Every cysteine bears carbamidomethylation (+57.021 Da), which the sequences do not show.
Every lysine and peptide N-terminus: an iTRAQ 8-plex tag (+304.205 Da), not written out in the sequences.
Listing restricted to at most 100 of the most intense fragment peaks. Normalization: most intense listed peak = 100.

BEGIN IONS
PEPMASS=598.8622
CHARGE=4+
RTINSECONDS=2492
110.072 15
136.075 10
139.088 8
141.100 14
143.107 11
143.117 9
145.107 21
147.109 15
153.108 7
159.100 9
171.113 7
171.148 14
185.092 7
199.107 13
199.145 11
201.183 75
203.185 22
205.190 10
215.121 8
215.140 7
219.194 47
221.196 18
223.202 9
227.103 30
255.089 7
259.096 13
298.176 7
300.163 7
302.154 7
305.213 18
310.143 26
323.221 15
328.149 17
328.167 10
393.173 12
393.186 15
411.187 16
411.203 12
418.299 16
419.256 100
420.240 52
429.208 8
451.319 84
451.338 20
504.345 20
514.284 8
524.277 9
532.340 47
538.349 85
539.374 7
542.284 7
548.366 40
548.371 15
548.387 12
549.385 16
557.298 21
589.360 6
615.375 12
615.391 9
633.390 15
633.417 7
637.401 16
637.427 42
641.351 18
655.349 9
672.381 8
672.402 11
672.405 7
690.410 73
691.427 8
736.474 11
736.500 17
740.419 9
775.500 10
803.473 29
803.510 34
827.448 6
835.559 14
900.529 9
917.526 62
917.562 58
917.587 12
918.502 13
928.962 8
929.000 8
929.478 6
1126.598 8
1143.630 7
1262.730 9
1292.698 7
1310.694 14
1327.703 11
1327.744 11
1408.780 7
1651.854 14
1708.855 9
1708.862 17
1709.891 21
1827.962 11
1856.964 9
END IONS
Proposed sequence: NITGLNPETTLVVVVSK
Chance of being right: 99%
Alternative assignments: none in contention
Modifications: only the fixed ones | Theoretical neutral mass: 2391.4198 Da | Precursor error: -0.1 ppm | Share of listed intensity explained: 36% | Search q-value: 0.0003 | Order not shown by the fragments: L5-N6, P7-E8, T9-V12
Fragment ions: 305.21 = intact tag, 328.15 = int(PET), 419.26 = b1, 451.32 = y1, 504.35 = a2, 532.34 = b2, 538.35 = y2, 542.28 = int(PETTL), 615.38 = b3-H2O, 633.39 = b3, 637.43 = y3, 641.35 = int(PETTLV), 672.40 = b4-H2O, 690.41 = b4, 835.56 = y5, 917.53 = b6, 917.59 = y6-NH3, 1126.60 = b8-NH3, 1143.63 = b8, 1327.70 = b10-H2O

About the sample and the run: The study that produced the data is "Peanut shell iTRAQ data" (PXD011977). Origin (species): Arachis hypogaea. The sample: run type: fraction series; material: shell; extract: high-pH reversed-phase peptide fraction; itraq channels: mixed treatment conditions. Digested with trypsin. Instrument of acquisition: TripleTOF 5600.